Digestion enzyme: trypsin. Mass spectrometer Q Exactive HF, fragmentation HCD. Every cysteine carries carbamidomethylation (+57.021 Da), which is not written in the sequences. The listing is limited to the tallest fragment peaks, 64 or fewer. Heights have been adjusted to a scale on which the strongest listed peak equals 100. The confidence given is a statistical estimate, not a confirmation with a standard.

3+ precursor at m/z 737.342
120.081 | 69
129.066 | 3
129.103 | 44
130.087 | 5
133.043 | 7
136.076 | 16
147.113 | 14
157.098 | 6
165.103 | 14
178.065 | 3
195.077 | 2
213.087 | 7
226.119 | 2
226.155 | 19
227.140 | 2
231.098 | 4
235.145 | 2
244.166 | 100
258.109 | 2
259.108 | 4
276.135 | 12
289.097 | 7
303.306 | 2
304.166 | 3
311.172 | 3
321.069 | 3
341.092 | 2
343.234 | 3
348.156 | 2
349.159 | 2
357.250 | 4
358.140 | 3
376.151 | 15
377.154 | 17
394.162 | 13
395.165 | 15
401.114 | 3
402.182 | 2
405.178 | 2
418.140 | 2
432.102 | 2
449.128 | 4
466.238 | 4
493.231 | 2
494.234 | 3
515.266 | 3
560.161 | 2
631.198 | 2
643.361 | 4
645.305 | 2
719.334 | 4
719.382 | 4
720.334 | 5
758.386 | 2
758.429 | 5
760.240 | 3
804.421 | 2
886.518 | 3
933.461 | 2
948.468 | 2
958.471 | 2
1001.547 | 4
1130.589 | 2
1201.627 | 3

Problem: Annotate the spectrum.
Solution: y1 +K (147.11) | y2 +P (244.17) | y3 +L (357.25) | y7 (758.43) | y8 +K (886.52) | y9 +D (1001.55) | y10 +E (1130.59) | y11 +A (1201.63) | b2 +GV (157.10) | b3 +F (304.17) | y1-NH3 (130.09) | y2-H2O (226.16) | y2-NH3 (227.14) | a2 (129.10) | internal GA (129.07) | internal QE (258.11) | internal FQ (276.14) | internal CQ (289.10) | internal CC (321.07) | internal GACL (402.18) | internal FQE (405.18) | internal QEC (418.14) | internal CCQ (449.13) | imm F (120.08) | imm C(cam) (133.04)

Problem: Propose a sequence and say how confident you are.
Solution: GVFQECCQAEDKGACLLPK (0.99)

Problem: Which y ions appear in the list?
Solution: y1, y2, y3, y7, y8, y9, y10 and y11.

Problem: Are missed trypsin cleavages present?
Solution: 1, namely after K12.

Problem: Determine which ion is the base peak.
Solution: The ion y2 accounts for m/z 244.166: the last 2 residues (PK), charge 1+.

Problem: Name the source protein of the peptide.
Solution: Albumin (ALB, P02769, Bos taurus), residues 186 to 204.